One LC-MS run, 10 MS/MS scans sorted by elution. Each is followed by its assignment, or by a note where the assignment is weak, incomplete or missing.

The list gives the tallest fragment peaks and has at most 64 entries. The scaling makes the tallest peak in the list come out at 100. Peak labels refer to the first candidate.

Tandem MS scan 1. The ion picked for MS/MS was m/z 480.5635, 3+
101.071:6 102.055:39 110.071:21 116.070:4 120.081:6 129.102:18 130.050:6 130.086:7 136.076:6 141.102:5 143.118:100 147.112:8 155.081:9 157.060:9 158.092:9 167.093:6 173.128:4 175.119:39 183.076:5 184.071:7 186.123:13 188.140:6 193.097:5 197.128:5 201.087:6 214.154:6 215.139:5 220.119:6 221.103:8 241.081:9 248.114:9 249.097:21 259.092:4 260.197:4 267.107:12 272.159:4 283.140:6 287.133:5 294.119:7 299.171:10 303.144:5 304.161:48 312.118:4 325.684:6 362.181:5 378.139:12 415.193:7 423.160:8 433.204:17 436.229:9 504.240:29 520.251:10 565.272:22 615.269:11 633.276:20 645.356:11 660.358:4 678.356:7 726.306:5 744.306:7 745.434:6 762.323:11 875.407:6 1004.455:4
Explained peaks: 143.12 a1, 304.16 y2, 175.12 y1, 102.06 imm(E), 504.24 y4, 565.27 b4, 249.10 int. HE-H2O, 110.07 imm(H), 433.20 y3, 267.11 int. HE, 762.32 y6, 615.27 y5-H2O, 299.17 b2, 436.23 b3, 241.08 int. EE-H2O, 158.09 y1-NH3, 678.36 b5, 415.19 y3-H2O, 201.09 int. EA, 875.41 y7, 283.14 b4++, 101.07 imm(Q), 183.08 int. EA-H2O, 287.13 y2-NH3, 1004.46 y8, 259.09 int. EE
Top hit: (cam)-IQHELEEAEER (0.35); else (cam)-LQHELEEAEER (0.35); else something else (0.30)
Neutral mass: 1438.669 Da

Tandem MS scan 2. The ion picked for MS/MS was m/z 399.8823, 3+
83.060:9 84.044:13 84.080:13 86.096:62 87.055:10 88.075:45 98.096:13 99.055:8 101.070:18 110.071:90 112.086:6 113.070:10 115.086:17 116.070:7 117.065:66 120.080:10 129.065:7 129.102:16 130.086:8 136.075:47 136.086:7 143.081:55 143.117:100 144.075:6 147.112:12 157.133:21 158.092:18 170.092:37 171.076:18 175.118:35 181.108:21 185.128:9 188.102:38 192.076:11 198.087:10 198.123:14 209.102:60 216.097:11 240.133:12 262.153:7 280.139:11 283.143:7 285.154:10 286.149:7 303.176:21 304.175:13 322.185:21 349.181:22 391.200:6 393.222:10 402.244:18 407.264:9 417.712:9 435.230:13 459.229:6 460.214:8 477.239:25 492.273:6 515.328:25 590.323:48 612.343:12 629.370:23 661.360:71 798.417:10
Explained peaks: 110.07 imm(H), 661.36 y6, 117.07 a1, 86.10 imm(L/I), 209.10 int. AH, 590.32 y5, 188.10 a2, 175.12 y1, 477.24 y4, 349.18 y3, 322.19 int. LAH, 157.13 int. AL-CO, 181.11 int. AH-CO, 101.07 imm(Q), 158.09 y1-NH3, 84.04 imm(Q-NH3), 435.23 y8++, 216.10 b2, 280.14 int. AHA, 198.09 b2-H2O, 393.22 int. ALAH, 798.42 y7, 185.13 int. AL, 460.21 y4-NH3, 262.15 y2, 459.23 y4-H2O, 391.20 y7-NH3++, 112.09 imm(R-NH3)
Top hit: (cam)-SALAHALQSSR (0.70); else something else (0.30)
Neutral mass: 1196.625 Da

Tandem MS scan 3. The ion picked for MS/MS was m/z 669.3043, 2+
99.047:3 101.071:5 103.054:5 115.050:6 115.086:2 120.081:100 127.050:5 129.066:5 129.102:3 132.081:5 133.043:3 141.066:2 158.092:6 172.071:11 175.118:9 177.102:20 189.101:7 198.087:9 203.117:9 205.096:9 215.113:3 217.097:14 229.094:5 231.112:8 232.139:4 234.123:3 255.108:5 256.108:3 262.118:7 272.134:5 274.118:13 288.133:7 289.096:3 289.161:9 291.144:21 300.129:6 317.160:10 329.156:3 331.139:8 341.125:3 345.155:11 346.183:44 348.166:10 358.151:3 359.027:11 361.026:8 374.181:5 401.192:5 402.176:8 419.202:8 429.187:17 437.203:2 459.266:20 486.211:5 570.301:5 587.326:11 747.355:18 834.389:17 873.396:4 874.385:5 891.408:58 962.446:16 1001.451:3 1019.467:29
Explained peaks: 120.08 imm(F), 891.41 y9, 346.18 y4, 1019.47 y11, 459.27 y5, 177.10 int. GF-CO, 747.36 y7, 429.19 b6-H2O, 834.39 y8, 962.45 y10, 587.33 y6, 172.07 b3, 175.12 y1, 205.10 int. GF, 289.16 y3, 262.12 int. GGF, 158.09 y1-NH3, 115.05 b2, 374.18 y7++, 486.21 b7-H2O, 272.13 y3-NH3, 874.39 y9-NH3, 570.30 y6-NH3, 101.07 imm(Q), 129.07 int. GA, 232.14 y2, 873.40 y9-H2O, 289.10 int. C(cam)Q, 329.16 y4-NH3, 215.11 y2-NH3, 358.15 b5-H2O, 133.04 imm(C(cam)), 1001.45 y11-H2O, 437.20 y9-H2O++
Top hit: GGGFGAGSC(cam)QLGGGR (0.99)
Precursor mass error: -0.1 ppm
Matched intensity: 68%
Backbone bonds with an ion: 13 of 14
Neutral mass: 1336.594 Da

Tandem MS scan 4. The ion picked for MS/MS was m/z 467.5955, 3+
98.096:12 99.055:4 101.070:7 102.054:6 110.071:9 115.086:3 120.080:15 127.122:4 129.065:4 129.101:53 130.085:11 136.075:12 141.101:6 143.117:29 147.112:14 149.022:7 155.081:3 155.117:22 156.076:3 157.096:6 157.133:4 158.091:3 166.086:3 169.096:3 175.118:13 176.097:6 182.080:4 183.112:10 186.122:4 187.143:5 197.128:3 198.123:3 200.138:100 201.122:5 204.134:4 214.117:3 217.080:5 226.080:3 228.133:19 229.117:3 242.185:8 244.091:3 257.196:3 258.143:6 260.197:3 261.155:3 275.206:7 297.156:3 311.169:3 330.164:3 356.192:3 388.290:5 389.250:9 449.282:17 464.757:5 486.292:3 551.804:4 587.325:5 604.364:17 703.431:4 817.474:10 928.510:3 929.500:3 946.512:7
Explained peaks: 200.14 a2, 129.10 y1-H2O, 228.13 b2, 604.36 y5, 147.11 y1, 130.09 y1-NH3, 817.47 y7, 946.51 y8, 275.21 y2, 102.05 imm(E), 388.29 y3, 587.33 y11++, 464.76 y8-H2O++, 703.43 y6, 551.80 y10++, 928.51 y8-H2O, 330.16 int. SEL, 257.20 y2-H2O, 356.19 b4
Top hit: (cam)-GLAGVENVSELKK (0.70); else something else (0.30)
Neutral mass: 1399.765 Da

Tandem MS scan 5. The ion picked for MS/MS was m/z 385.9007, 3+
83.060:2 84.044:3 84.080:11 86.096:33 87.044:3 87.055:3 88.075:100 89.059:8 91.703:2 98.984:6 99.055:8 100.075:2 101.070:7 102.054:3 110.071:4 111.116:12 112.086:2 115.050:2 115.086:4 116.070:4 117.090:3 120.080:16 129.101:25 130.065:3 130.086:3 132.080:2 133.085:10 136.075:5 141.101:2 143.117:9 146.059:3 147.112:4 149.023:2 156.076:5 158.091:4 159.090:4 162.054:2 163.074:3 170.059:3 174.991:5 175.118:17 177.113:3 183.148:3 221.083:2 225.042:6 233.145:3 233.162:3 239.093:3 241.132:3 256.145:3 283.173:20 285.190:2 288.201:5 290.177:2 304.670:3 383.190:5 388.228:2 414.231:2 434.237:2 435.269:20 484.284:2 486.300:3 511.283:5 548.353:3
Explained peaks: 86.10 imm(L/I), 129.10 a1, 435.27 y3, 175.12 y1, 120.08 imm(F), 84.08 imm(K-NH3), 288.20 y2, 511.28 b4, 158.09 y1-NH3, 548.35 y4, 102.05 imm(E), 304.67 b5++, 84.04 imm(E-H2O), 256.15 b4++, 414.23 b3, 112.09 imm(R-NH3), 285.19 b2
Top hit: (cam)-VKEPPIFIR (0.70); else something else (0.30)
Neutral mass: 1154.680 Da

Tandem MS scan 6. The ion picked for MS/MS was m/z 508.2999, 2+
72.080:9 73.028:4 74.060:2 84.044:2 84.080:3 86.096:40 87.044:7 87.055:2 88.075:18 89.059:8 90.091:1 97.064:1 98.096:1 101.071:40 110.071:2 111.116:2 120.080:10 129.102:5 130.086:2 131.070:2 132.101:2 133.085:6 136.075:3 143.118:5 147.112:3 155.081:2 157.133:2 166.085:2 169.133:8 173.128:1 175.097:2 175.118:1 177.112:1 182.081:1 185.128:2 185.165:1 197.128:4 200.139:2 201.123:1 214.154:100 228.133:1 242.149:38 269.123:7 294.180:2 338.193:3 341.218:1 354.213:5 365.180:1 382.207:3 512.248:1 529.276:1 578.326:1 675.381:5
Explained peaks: 214.15 a2, 86.10 imm(L/I), 101.07 a1, 242.15 b2, 120.08 imm(F), 72.08 imm(V), 169.13 int. VP-CO, 269.12 int. PGN, 675.38 y6, 129.10 y1-H2O, 197.13 int. VP, 84.08 imm(K-NH3), 382.21 int. PGNI, 338.19 y6++, 147.11 y1, 130.09 y1-NH3, 87.06 imm(N), 200.14 int. NI-CO, 294.18 y2, 155.08 int. PG, 341.22 b3, 529.28 int. PGNIF, 578.33 y5, 228.13 int. NI
Top hit: (cam)-ALVPGNIFK (0.40); else something else (0.60)
Neutral mass: 1014.585 Da

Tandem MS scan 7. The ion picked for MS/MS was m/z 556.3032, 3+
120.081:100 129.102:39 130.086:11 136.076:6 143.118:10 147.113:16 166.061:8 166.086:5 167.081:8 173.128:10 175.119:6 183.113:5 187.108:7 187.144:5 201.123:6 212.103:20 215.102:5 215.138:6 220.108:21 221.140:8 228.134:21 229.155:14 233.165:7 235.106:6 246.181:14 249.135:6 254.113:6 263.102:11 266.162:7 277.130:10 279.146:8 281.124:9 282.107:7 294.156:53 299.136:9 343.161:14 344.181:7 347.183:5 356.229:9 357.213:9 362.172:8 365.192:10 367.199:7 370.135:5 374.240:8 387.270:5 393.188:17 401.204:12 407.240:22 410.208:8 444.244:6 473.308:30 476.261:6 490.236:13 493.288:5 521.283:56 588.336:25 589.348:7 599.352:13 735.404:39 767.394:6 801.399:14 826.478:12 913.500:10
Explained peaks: 120.08 imm(F), 521.28 b4, 294.16 b2, 735.40 y6, 129.10 a1, 473.31 y4, 588.34 y5, 407.24 b3, 228.13 int. IN, 212.10 int. NP, 147.11 y1, 343.16 int. DVQ, 229.16 y2-NH3, 246.18 y2, 801.40 b7-H2O, 401.20 b7-H2O++, 263.10 int. FD, 130.09 y1-NH3, 173.13 int. SL-CO, 365.19 int. HIN, 357.21 y3-NH3, 299.14 int. PNS, 281.12 int. PNS-H2O, 356.23 y3-H2O, 362.17 int. FDV, 374.24 y3, 410.21 b7++, 266.16 a2, 187.11 int. DV-CO, 201.12 int. SL, 235.11 int. FD-CO, 215.10 int. DV, 183.11 int. SL-H2O, 493.29 a4
Top hit: (cam)-VHINPNSLFDVQVK (0.55); else VH(cam)INPNSLFDVQVK (0.15); else something else (0.30)
Neutral mass: 1665.888 Da

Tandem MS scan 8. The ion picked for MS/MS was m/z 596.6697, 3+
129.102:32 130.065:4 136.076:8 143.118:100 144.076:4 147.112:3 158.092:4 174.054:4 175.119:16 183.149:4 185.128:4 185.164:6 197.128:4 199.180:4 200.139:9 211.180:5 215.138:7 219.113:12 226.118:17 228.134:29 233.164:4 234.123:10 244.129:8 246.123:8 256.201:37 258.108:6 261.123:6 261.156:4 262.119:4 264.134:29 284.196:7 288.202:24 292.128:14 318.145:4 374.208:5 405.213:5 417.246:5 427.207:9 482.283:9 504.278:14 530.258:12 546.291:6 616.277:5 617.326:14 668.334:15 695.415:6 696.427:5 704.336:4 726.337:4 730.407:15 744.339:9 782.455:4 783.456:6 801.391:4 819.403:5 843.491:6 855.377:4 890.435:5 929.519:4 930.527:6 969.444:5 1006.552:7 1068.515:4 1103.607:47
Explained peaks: 143.12 a1, 1103.61 y9, 256.20 a2, 288.20 y2, 175.12 y1, 730.41 y6, 617.33 y5, 136.08 imm(Y), 244.13 int. DK, 1006.55 y8, 284.20 b2, 546.29 y4, 843.49 y7, 261.12 int. PY, 417.25 y3, 374.21 int. PYI, 158.09 y1-NH3, 185.13 int. LA
Top hit: (cam)-ILASDKPYILAEELR (0.75); else something else (0.25)
Neutral mass: 1786.987 Da

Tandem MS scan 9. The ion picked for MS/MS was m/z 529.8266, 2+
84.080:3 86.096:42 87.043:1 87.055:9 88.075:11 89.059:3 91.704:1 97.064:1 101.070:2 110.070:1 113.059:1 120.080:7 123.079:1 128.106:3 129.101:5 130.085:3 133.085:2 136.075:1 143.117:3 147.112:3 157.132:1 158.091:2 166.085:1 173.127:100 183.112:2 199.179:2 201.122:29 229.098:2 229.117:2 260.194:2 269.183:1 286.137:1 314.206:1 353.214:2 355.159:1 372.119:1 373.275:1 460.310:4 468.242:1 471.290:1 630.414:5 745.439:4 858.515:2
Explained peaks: 173.13 a2, 86.10 imm(L/I), 201.12 b2, 630.41 y6, 129.10 y1-H2O, 745.44 y7, 460.31 y4, 84.08 imm(K-NH3), 147.11 y1, 130.09 y1-NH3, 260.19 y2, 183.11 b2-H2O, 858.52 y8, 229.12 int. LD, 468.24 b5-H2O, 286.14 int. LDG, 314.21 b3, 373.28 y3
Top hit: SLLDGISLLK (0.99)
Precursor mass error: +0.3 ppm
Matched intensity: 76%
Backbone bonds with an ion: 7 of 9
Neutral mass: 1057.639 Da

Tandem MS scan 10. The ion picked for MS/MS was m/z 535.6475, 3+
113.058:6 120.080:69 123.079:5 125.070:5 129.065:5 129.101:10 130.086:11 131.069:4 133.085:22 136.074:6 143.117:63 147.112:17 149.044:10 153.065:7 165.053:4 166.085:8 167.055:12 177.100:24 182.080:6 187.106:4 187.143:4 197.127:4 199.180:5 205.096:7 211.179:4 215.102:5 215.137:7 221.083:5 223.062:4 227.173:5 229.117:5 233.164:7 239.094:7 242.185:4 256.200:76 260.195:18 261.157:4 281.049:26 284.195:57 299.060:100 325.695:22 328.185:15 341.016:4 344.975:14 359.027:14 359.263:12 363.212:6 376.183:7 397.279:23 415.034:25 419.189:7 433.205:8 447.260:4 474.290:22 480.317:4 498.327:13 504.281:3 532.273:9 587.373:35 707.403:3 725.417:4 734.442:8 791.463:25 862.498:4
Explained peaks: 256.20 a2, 120.08 imm(F), 143.12 a1, 284.20 b2, 587.37 y5, 791.46 y7, 177.10 int. GF-CO, 397.28 b3, 474.29 y4, 260.20 y2, 147.11 y1, 328.19 int. IDV, 498.33 b4, 359.26 y3, 130.09 y1-NH3, 129.10 y1-H2O, 433.21 int. GFID, 734.44 y6, 233.16 int. FI-CO, 205.10 int. GF, 215.14 int. LT, 376.18 int. FID, 129.07 int. GA, 229.12 int. ID, 199.18 int. LL-CO, 227.17 int. LL, 215.10 int. DV, 187.11 int. DV-CO, 480.32 b4-H2O, 261.16 int. FI, 725.42 b7-H2O, 187.14 int. LT-CO, 242.19 y2-H2O, 197.13 int. LT-H2O, 862.50 y8
Top hit: (cam)-LLLTSTGAGFIDVIK (0.70); else something else (0.30)
Neutral mass: 1603.921 Da

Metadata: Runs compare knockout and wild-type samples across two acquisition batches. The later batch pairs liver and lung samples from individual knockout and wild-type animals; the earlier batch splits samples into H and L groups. Sample details: genotype: wild type. Digestion of the proteins employed trypsin. Fragmentation was carried out by HCD.